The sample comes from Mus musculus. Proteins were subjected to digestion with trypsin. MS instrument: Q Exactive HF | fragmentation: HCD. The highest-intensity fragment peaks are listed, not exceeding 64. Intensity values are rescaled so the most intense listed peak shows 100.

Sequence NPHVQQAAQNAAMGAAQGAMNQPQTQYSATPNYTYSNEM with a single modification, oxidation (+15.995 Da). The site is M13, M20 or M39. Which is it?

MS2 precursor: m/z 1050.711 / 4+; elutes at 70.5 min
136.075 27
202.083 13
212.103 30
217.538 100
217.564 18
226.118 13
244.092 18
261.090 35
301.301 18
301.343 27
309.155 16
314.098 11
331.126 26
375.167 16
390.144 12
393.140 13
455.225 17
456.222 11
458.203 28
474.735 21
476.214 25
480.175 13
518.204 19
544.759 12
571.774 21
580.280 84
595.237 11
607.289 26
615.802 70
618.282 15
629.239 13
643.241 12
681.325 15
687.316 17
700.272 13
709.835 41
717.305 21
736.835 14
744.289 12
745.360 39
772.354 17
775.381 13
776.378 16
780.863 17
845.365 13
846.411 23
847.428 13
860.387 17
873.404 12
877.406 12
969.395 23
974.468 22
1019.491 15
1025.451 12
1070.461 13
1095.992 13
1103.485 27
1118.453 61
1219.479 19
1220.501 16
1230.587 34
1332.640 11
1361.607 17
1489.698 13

b(14)++ at 709.835, b(15)++ at 745.360 and b(16)++ at 780.863 can be explained by M20 but not by M13. b(22)++ at 1103.485, y(9) at 1118.453 and y(10) at 1219.479 will fit M20 but will not fit M39. Site = M20; peptide = NPHVQQAAQNAAMGAAQGAM[Oxidation]NQPQTQYSATPNYTYSNEM.

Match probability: 0.99
What each peak is:
imm Y: 136.075
internal SN: 202.083
b(2): 212.103
internal QP: 226.118
internal NE: 244.092
y(2)-H2O: 261.090
internal SNE: 331.126
internal PNY: 375.167
internal M[Oxidation]NQ: 390.144
y(3): 393.140
internal QPQT: 455.225
internal TPNY: 476.214
y(4): 480.175
b(10)++: 544.759
b(11)-NH3++: 571.774
b(11)++: 580.280
b(12)-NH3++: 607.289
b(12)++: 615.802
internal PQTQY: 618.282
y(5): 643.241
b(13)++: 681.325
b(6)-NH3: 687.316
b(14)++: 709.835
b(15)-NH3++: 736.835
y(6): 744.289
b(15)++: 745.360
b(16)-NH3++: 772.354
b(7): 775.381
b(16)++: 780.863
b(8): 846.411
b(18)++: 873.404
b(9): 974.468
b(22)++: 1103.485
y(9): 1118.453
y(10): 1219.479
b(12): 1230.587
b(15): 1489.698